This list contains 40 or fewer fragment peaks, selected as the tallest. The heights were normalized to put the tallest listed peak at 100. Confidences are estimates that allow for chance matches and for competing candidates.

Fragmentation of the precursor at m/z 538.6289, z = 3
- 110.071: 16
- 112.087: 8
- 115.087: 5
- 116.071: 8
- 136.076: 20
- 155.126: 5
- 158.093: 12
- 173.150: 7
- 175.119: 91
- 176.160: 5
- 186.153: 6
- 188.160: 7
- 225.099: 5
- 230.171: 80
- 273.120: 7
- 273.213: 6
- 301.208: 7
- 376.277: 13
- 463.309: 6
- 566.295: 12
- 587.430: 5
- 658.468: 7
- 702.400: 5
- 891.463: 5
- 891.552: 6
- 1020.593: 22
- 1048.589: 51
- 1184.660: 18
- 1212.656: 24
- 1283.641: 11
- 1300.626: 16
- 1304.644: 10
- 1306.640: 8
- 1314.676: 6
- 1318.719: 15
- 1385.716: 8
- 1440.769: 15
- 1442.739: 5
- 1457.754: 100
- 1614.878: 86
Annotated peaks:
m/z 112.087: Imm-R-NH3
m/z 136.076: Imm-Y
m/z 158.093: y1-NH3+
m/z 175.119: y1+
m/z 230.171: whole tag
m/z 273.120: y2-NH3+
m/z 273.213: a1+
m/z 301.208: b1+
m/z 566.295: y4+
m/z 658.468: b2+
m/z 1020.593: a5+
m/z 1048.589: b5+
Peptide: (+229.16)-AK(+229.16)C(+57.02)TEYLDR
How sure: confident, 99%
Chemical formula: C64[13C]8H118N16[15N]2O21S
Monoisotopic mass: 1612.8649 Da
Precursor mass error: -0.0 ppm
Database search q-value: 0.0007
From protein: Vacuolar protein sorting-associated protein 4B (VPS4B, O75351)
Taxon: Homo sapiens
Observed mass: 1612.865 Da
Order not fixed by the main ion series: C3-E5, Y6-D8

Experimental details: Sample from Homo sapiens. Experimental condition: strain: iPSC line with NKX2-1 GFP and SFTPC tdTomato reporters; material: iPSC-derived alveolar epithelial type 2 cells; genotype: doxycycline-inducible KRAS G12D in AAVS1; extract: whole proteome; tmt mix: doxycycline vs vehicle. The peptides result from digestion with trypsin. Acquisition was done on Q Exactive HF-X. Fragment peaks have been charge-reduced to 1+ wherever their charge could be determined.